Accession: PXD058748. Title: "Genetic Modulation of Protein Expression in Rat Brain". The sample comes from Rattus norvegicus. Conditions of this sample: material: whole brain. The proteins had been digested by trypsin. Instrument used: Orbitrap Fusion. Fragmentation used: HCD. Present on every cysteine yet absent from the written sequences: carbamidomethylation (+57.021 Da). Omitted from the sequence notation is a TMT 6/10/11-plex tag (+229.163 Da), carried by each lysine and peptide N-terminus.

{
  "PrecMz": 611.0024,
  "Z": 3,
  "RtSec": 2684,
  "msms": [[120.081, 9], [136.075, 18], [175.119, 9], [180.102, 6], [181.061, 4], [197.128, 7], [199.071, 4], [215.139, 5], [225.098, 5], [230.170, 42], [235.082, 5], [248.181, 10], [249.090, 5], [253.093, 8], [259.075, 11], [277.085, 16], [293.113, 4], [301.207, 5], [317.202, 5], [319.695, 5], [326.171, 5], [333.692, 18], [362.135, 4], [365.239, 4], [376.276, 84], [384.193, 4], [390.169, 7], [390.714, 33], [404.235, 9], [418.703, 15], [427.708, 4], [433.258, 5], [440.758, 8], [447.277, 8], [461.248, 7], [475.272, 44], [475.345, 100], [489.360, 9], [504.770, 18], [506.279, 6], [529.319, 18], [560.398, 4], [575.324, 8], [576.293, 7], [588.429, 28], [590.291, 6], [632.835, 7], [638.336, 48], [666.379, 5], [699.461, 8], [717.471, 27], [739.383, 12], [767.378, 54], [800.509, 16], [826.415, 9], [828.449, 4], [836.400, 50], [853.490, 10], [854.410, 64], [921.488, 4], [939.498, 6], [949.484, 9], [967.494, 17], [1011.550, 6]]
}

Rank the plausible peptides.
SSAYESLM(ox)EIVK
Confidence: secure
Close rivals: none found

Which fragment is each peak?
376.276 [y1]; 475.345 [y2]; 588.429 [y3]; 717.471 [y4]; 317.202 [b1]; 404.235 [b2]; 475.272 [b3]; 638.336 [b4]; 767.378 [b5]; 854.410 [b6]; 967.494 [b7]; 699.461 [y4-18]; 800.509 [y5-64]; 836.400 [b6-18]; 949.484 [b7-18]; 447.277 [a3]; 739.383 [a5]; 826.415 [a6]; 939.498 [a7]; 249.090 [internal M(ox)E-28]; 259.075 [internal M(ox)E-18]; 277.085 [internal M(ox)E]; 293.113 [internal YE]; 390.169 [internal LM(ox)E]; 136.075 [Y immonium]; 230.170 [tag ion]

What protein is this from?
Importin subunit beta-1 (Kpnb1, P52296), residues 525 to 536.

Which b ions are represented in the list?
b1, b2, b3, b4, b5, b6 and b7.